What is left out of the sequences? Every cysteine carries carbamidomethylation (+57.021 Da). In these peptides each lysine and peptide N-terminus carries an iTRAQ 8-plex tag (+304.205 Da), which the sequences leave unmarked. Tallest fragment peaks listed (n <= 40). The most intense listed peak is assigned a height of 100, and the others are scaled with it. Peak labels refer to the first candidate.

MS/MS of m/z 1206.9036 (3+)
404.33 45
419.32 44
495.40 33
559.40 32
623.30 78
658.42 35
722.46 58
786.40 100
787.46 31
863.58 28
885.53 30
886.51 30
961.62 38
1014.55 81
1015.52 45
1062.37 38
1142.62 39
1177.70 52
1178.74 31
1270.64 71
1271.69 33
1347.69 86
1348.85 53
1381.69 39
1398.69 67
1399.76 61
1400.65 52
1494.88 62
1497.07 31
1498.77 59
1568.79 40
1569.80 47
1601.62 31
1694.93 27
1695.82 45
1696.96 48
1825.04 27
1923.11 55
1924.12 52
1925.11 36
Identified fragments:
y(5)	623.30
y(6) +Y	786.40
y(7) +V	885.53
y(8) +E	1014.55
y(9) +Q	1142.62
y(10) +Q	1270.64
y(11) +Q	1398.69
y(13) +AV	1568.79
b(1) +V	404.33
b(6)	961.62
b(8) +SE	1177.70
b(10) +GL	1347.69
b(11) +M(+15.99)	1494.88
b(13) +AE	1694.93
b(15) +EV	1923.11
b(24)²⁺	1498.77
y(11)-NH3	1381.69
y(6) iso1	787.46
y(8) iso1	1015.52
b(8) iso1	1178.74
y(10) iso1	1271.69
b(10) iso1	1348.85
y(11) iso1	1399.76
y(13) iso1	1569.80
b(15) iso1	1924.12
Best candidate: VAEDLESEGLM(+15.99)AEEVQAVQQQEVYGM(+31.99)MPR
Certainty: tentative
Also possible: VAEDLESEGLM(+15.99)AEEVQAVQQQEVYGMM(+31.99)PR - tentative
Localization is not certain.
Observed mass: 3617.689 Da

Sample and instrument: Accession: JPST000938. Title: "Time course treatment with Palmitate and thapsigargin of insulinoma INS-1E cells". The sample was taken from Rattus rattus. Digestion: trypsin. Instrument: LTQ Orbitrap Velos; fragmentation: CID. Fragment masses are of low resolution, good to about 0.5 m/z.